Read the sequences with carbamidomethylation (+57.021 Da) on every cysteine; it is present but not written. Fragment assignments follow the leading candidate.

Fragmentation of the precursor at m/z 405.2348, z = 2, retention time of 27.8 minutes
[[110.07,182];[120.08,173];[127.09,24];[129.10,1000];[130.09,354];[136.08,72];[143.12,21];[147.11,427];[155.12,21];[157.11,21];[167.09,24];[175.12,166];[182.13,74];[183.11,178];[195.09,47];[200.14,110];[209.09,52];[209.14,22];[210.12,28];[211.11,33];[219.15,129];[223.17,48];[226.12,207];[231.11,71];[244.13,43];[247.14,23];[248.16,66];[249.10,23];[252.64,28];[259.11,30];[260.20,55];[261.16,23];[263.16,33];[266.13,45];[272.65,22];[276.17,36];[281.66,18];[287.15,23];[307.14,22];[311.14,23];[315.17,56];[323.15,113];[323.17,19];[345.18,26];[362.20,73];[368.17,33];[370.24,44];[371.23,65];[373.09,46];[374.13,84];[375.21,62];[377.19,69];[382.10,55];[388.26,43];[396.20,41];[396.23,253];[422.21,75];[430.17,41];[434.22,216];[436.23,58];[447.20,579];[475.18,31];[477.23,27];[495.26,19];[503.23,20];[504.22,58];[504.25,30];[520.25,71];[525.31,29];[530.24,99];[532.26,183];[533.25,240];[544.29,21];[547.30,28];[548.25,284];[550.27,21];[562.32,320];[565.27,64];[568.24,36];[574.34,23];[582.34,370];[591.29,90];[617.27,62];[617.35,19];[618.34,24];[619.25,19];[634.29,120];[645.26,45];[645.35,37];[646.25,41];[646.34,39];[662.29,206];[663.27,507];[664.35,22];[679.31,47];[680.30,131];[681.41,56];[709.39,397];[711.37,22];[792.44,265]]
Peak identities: 147.11 y1, 260.20 y2, 388.26 y3, 525.31 y4, 263.16 y4^2, 582.34 y5, 681.41 y6, 422.21 b4, 550.27 b5, 129.10 y1-H2O, 130.09 y1-NH3, 370.24 y3-H2O, 371.23 y3-NH3, 210.12 b2-H2O, 211.11 b2-NH3, 532.26 b5-H2O, 533.25 b5-NH3, 645.35 b6-H2O, 646.34 b6-NH3, 323.17 b6-H2O^2, 200.14 a2, 396.23 precursor-H2O^2, 323.15 internal-GHQ, 436.23 internal-GHQL, 110.07 H immonium
Best hit: QVGHQLK (confident)
Calculated monoisotopic mass: 808.4555 Da | Explained intensity: 38% | Bond coverage: 6 of 6 | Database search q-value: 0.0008 | Residues whose order the peaks leave open: none

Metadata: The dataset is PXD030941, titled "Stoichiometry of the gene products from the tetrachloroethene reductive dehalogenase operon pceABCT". Proteolytic enzyme: trypsin. Instrument: Orbitrap Exploris 480.